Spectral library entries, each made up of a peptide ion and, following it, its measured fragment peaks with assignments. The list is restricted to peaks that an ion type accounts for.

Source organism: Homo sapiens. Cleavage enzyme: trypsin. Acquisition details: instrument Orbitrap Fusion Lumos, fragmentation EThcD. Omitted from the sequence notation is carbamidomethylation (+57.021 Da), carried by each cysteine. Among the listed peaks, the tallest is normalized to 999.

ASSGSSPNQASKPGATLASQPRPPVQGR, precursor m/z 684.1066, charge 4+
407.188 228 c(5)
509.787 604 z(9)²⁺
653.373 240 y(6)
679.604 181 precursor-H2O⁴⁺
679.855 204 precursor-NH3⁴⁺
695.887 183 z(13)²⁺
705.316 609 c(8)
833.375 218 c(9)
853.776 424 b(27)³⁺
872.490 987 z(17)²⁺
916.006 200 z(18)²⁺
991.443 999 c(11)
1015.554 557 z(20)²⁺
1072.572 179 z(21)²⁺
1146.588 246 c(24)²⁺
1164.618 322 z(23)²⁺
1165.121 851 z(23)²⁺ 13C
1196.123 215 c(25)²⁺
1196.624 387 c(25)²⁺ 13C
1260.154 316 c(26)²⁺
1273.613 215 c(14)
1288.662 523 c(27)²⁺
1445.700 390 c(16)
1716.851 469 c(19)
1744.982 175 z(17)+H
1745.986 239 z(17)+H 13C
P(correct): 99%

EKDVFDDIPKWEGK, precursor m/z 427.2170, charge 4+
240.134 139 b(2)-H2O
258.144 529 b(2)
275.171 155 c(2)
372.705 255 y(6)²⁺
390.198 191 c(3)
454.229 134 b(4)-H2O
489.266 146 c(4)
503.237 168 z(4)
544.275 999 y(9)²⁺
602.813 279 c(10)²⁺
631.332 108 z(5)
636.334 462 c(5)
659.333 230 z(11)²⁺
695.854 722 c(11)²⁺
716.847 366 z(12)²⁺
751.362 435 c(6)
760.375 149 c(12)²⁺
788.885 450 c(13)²⁺
866.388 181 c(7)
957.501 121 z(8)+H
1072.528 172 z(9)+H
1076.522 110 c(9)
1318.666 117 z(11)+H
1433.693 233 z(12)+H
P(correct): 99%

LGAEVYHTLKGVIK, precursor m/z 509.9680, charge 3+
244.178 286 z(2)
400.268 147 z(4)
635.867 504 z(11)²⁺
671.385 316 z(12)²⁺
699.908 452 c(13)²⁺
1001.541 246 c(9)
1129.635 999 c(10)
1141.683 240 z(10)
1186.658 418 c(11)
1270.725 145 z(11)
1271.733 405 z(11)+H
1272.731 495 z(11)+H 13C
1285.726 185 c(12)
1342.769 222 z(12)+H
P(correct): 99%